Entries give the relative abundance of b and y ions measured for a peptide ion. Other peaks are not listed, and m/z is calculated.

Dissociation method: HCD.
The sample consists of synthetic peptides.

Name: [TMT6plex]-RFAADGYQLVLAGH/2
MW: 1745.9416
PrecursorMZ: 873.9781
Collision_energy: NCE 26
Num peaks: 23
156.077 95 y1
213.098 77 y2
284.135 59 y3
386.271 8 b1
397.219 63 y4
496.288 16 y5
569.796 14 b8 2+
609.372 10 y6
626.338 55 b9 2+
675.872 100 b10 2+
732.414 86 b11 2+
767.933 76 b12 2+
790.441 89 b5
796.443 67 b13 2+
847.462 4 b6
957.515 50 y9
1010.526 5 b7
1138.584 5 b8
1251.668 14 b9
1350.737 35 b10
1463.821 28 b11
1534.858 34 b12
1591.879 41 b13

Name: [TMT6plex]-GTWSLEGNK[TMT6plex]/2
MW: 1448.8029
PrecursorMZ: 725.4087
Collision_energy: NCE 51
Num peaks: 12
287.192 97 b1
376.276 26 y1
388.239 100 b2
490.319 7 y2
547.340 23 y3
574.319 41 b3
661.351 39 b4
676.383 5 y4
774.435 5 b5
789.467 2 y5
876.499 2 y6
903.477 3 b6

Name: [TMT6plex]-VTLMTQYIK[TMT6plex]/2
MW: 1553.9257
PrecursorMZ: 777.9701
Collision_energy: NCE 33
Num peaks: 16
329.239 71 b1
376.276 100 y1
430.286 43 b2
489.360 43 y2
543.370 57 b3
652.423 43 y3
674.411 43 b4
775.459 29 b5
780.482 29 y4
881.529 57 y5
903.517 29 b6
1012.570 43 y6
1066.580 43 b7
1125.654 14 y7
1179.665 29 b8
1226.702 57 y8

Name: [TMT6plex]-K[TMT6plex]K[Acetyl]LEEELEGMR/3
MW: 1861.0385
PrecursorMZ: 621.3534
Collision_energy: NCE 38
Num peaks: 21
175.119 58 y1
294.218 12 b1 2+
306.159 3 y2
363.181 57 y3
379.270 32 b2 2+
435.812 23 b3 2+
492.223 9 y4
500.334 36 b4 2+
564.855 37 b5 2+
587.428 5 b1
605.308 26 y5
629.376 100 b6 2+
685.918 37 b7 2+
734.350 15 y6
750.440 31 b8 2+
778.950 36 b9 2+
863.393 17 y7
992.435 15 y8
1105.519 11 y9
1257.745 3 b6
1275.625 10 y10

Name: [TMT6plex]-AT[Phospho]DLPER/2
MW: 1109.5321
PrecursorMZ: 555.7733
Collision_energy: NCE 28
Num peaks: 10
175.119 100 y1
301.207 4 b1
304.162 3 y2
401.214 47 y3
482.221 10 b2
514.298 71 y4
597.248 38 b3
629.325 20 y5
710.332 18 b4
936.428 8 b6

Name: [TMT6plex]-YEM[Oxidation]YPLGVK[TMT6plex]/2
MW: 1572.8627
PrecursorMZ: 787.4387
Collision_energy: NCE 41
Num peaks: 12
371.755 1 y5 2+
376.276 68 y1
393.234 41 b1
475.344 17 y2
522.276 80 b2
532.366 54 y3
645.450 13 y4
669.312 16 b3
742.502 100 y5
832.375 7 b4
905.566 19 y6
1042.512 1 b6

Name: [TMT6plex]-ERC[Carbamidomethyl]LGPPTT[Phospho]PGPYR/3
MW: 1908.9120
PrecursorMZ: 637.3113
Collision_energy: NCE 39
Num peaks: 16
175.119 48 y1
258.161 8 b2 2+
295.158 3 y5 2+
338.182 16 y2
359.213 5 b1
394.718 4 b4 2+
423.229 25 b5 2+
435.235 8 y3
471.755 45 b6 2+
492.257 6 y4
515.314 4 b2
520.281 14 b7 2+
570.805 6 b8 2+
589.309 100 y5
788.429 3 b4
845.450 10 b5

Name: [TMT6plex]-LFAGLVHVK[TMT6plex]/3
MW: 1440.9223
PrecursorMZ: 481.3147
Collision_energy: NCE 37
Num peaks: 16
306.705 52 y3 2+
343.254 13 b1
356.239 4 y4 2+
376.276 82 y1
475.344 100 y2
476.811 1 y7 2+
484.300 6 b7 2+
490.323 14 b2
550.345 1 y8 2+
561.360 14 b3
612.403 47 y3
618.381 96 b4
711.471 6 y4
731.465 86 b5
830.534 43 b6
881.577 1 y6

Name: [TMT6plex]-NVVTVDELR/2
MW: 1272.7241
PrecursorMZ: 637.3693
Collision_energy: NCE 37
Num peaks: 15
175.119 69 y1
288.203 100 y2
344.213 57 b1
417.246 75 y3
443.282 53 b2
532.273 6 y4
542.350 49 b3
631.341 5 y5
643.398 41 b4
732.389 16 y6
742.466 12 b5
831.457 25 y7
857.493 67 b6
930.525 17 y8
986.536 37 b7

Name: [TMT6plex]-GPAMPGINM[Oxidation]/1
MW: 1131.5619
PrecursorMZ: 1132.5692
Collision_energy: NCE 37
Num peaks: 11
166.053 1 y1
280.096 5 y2
287.192 21 b1
384.244 8 b2
455.282 100 b3
547.254 6 y5
586.322 77 b4
683.375 3 b5
740.396 21 b6
853.480 9 b7
967.523 5 b8